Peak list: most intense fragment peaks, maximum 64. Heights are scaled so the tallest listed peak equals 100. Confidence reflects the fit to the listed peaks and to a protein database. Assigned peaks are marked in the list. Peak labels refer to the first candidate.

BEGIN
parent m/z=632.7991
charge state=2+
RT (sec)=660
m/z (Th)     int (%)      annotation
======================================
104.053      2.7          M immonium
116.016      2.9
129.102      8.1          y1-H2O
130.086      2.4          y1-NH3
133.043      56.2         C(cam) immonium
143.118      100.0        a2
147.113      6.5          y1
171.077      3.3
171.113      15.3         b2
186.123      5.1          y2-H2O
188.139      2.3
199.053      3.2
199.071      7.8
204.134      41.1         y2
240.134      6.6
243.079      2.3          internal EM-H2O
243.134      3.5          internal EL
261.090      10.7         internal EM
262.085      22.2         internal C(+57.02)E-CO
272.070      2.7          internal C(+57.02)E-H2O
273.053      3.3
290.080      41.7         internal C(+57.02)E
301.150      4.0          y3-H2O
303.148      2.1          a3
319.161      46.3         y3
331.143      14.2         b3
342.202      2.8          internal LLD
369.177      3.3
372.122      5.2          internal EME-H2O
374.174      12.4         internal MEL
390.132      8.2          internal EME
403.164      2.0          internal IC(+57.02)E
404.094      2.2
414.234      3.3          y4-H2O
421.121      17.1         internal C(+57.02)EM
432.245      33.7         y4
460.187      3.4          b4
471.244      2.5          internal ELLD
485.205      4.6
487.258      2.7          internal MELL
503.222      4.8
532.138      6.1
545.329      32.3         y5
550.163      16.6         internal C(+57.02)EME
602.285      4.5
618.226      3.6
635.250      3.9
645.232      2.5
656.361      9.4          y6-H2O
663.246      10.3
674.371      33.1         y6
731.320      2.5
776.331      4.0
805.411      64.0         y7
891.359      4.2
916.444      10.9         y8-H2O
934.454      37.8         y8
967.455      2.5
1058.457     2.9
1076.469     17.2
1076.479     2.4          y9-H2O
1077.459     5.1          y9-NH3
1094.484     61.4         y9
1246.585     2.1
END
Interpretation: GIC(+57.02)EMELLDGK, 99%
Modifications: carbamidomethylation on C3; Formula: C52H89N13O19S2; Calculated monoisotopic mass: 1263.5839 Da; Mass error: -0.2 ppm; Backbone bonds with an ion: 9 of 10; Order taken from the database: G1-I2

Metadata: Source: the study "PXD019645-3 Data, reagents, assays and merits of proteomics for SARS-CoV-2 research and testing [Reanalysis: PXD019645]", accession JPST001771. Conditions of this sample: material: cells. The proteins were cleaved with trypsin. These spectra were measured on Orbitrap Fusion Lumos.